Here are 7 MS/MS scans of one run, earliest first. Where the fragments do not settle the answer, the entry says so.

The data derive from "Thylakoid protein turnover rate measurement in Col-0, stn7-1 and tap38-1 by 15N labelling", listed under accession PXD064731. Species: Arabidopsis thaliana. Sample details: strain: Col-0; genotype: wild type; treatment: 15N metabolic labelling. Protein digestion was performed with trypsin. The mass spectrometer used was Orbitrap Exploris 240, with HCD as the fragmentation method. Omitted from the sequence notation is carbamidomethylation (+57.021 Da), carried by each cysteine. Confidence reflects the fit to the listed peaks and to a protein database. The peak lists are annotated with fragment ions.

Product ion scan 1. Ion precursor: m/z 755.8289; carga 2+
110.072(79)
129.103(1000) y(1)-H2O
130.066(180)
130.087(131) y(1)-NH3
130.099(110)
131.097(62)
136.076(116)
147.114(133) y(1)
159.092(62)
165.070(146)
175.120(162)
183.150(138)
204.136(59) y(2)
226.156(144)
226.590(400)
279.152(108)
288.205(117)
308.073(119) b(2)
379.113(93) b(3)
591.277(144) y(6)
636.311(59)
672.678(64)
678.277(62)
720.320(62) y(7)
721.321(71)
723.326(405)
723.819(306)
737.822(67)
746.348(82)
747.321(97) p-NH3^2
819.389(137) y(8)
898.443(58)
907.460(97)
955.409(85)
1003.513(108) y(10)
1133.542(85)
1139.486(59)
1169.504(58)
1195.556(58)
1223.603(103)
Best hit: M[+15.9949]CAEAIVEGSQN[+0.9840]GK, probability 85% / M[+15.9949]CAEAIVEGSQ[+0.9840]NGK, probability 10%
The peaks do not settle the modification site.
Bond coverage: 8 of 13 | Observed mass: 1509.643 Da

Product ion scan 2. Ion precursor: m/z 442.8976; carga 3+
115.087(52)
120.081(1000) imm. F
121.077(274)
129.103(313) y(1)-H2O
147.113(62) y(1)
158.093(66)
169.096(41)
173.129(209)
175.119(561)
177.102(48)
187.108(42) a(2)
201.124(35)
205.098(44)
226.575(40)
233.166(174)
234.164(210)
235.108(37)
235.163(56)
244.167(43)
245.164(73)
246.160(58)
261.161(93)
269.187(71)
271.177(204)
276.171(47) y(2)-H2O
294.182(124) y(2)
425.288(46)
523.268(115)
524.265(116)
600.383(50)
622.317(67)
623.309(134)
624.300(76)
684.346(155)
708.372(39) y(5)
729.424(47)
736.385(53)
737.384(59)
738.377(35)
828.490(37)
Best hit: VDFKEPVW[+31.9898]FK, probability 40%
Observed mass: 1325.671 Da

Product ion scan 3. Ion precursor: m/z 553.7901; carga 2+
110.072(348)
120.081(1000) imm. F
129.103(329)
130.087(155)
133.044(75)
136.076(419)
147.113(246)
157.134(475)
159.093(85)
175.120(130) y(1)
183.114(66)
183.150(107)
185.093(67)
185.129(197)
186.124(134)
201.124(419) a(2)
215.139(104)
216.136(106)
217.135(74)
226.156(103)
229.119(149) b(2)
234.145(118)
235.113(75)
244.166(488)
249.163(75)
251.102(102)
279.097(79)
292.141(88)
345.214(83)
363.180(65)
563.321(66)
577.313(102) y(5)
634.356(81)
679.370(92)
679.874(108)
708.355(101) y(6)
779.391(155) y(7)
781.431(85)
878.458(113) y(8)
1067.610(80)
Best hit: DIVAMSFAPR, probability 85%
Bond coverage: 5 of 9 | Observed mass: 1105.566 Da

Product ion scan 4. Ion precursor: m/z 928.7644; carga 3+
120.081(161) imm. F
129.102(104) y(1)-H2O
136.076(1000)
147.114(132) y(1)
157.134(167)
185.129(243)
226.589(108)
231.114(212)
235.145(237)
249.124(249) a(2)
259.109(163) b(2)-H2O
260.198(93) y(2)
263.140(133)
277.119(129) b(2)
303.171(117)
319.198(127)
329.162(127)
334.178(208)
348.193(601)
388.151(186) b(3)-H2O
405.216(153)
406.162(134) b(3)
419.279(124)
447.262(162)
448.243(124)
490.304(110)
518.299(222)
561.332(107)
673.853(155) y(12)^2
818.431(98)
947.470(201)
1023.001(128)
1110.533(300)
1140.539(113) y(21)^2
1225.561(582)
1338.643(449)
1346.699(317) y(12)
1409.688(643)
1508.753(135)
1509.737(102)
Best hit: EFEVEEDGFADVAPPKEQSFSADLK, probability 90%
Bond coverage: 6 of 24 | Observed mass: 2783.271 Da

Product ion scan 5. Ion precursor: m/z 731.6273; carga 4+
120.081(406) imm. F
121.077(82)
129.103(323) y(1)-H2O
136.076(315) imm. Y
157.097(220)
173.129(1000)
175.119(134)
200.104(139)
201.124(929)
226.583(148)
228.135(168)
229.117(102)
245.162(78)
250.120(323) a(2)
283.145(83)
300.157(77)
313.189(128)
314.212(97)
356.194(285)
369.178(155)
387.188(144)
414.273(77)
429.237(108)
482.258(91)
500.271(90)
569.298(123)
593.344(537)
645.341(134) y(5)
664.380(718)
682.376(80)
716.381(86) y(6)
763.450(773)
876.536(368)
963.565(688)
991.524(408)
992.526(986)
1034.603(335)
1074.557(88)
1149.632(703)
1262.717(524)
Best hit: NYFYSDVLNHIASHGYILVAPQLCK via the M+1 peak, probability 45%
Observed mass: 2922.480 Da (M+1 peak)

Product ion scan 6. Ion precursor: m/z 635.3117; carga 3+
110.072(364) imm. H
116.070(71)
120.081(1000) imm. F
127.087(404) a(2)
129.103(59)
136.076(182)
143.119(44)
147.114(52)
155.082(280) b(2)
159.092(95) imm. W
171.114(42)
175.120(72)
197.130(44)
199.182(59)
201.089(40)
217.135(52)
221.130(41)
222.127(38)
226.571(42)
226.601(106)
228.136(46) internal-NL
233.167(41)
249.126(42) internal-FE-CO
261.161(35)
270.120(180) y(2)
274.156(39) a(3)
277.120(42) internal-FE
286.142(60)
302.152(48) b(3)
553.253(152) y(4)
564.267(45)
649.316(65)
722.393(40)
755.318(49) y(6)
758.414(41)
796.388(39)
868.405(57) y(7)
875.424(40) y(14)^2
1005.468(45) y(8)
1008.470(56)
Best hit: GPFENLLQHLSDPWHN, probability 90%
Bond coverage: 7 of 15 | Observed mass: 1902.913 Da

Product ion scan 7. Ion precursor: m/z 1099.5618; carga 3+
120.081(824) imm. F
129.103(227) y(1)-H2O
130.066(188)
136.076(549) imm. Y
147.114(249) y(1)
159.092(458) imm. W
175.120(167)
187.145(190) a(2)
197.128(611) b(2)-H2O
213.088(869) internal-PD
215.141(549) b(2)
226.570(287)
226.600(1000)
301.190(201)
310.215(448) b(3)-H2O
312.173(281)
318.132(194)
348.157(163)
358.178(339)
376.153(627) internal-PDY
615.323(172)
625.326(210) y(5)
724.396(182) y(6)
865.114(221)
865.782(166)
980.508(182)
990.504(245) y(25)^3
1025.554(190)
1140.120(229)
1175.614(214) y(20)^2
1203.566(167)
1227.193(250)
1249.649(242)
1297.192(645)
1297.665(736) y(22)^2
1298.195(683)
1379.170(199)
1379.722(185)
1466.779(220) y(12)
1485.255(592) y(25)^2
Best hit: LTIPDYPFAN[+0.9840]DGLILWDAIKEWVTDYVK, probability 45%
Observed mass: 3295.664 Da